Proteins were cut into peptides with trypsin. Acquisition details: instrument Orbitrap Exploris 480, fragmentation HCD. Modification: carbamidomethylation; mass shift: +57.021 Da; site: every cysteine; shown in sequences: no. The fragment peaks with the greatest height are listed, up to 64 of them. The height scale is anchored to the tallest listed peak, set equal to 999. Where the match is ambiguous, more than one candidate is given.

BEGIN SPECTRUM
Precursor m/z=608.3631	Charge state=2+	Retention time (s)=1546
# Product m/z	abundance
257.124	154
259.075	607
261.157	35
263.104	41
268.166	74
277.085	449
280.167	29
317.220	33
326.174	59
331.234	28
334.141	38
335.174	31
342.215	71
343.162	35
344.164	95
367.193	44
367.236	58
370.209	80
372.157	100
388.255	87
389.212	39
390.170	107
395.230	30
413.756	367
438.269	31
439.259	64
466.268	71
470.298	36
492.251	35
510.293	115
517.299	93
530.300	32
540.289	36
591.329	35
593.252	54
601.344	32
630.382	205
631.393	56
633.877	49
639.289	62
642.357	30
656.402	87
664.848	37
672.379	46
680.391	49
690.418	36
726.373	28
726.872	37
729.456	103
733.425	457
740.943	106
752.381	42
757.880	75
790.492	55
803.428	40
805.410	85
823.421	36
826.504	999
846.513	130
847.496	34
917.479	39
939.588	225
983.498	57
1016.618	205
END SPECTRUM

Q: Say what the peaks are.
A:
mz,ion
367.193,y3+ +YGK
466.268,y4+ +V
733.425,y7+ +PAV
846.513,y8+ +I
1016.618,y10+ +GL
257.124,b3+ +AQG
370.209,b4+ +L
342.215,a4+

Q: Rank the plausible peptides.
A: AQGLIPAVVYGK - 90%

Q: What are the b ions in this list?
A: b3 and b4.

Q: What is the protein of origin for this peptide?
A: Large ribosomal subunit protein bL25 (rplY, A0AAE6G324), residues 26 to 37.